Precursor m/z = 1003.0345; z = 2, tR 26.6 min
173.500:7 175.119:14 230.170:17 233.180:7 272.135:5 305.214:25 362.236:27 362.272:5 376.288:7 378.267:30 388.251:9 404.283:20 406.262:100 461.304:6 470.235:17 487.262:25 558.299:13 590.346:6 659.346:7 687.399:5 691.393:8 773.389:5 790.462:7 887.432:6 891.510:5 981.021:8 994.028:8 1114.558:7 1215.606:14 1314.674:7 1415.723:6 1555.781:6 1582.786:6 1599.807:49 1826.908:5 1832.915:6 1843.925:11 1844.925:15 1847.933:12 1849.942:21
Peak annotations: y1 175.119, y4 487.262, y5 558.299, y6 659.346, y7 773.389, y8 887.432, y10 1114.558, y11 1215.606, y12 1314.674, y13 1415.723, y15 1599.807, b1 406.262, b3 590.346, b4 691.393, b5 790.462, b6 891.510, y2-NH3 272.135, y4-NH3 470.235, y15-NH3 1582.786, a1 378.267, precursor-H2O 2+ 994.028, intact tag 305.214
Sequences that fit:
  [TMTpro]-TPSTVTLNNNTAPTNR (99%)
Chemical formula: C77[13C]7H142N24[15N]2O30
Calculated monoisotopic mass: 2004.0561 Da
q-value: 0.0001
Taxon: Rattus norvegicus
Neutral mass: 2004.054 Da
Order not shown by the fragments: P2-S3, L7-N8, P13-N15

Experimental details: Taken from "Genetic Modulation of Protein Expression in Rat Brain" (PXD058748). organism=Rattus norvegicus. The sample: material: whole brain. Proteins were subjected to digestion with trypsin. The spectra come from Orbitrap Fusion, and fragmentation was by HCD.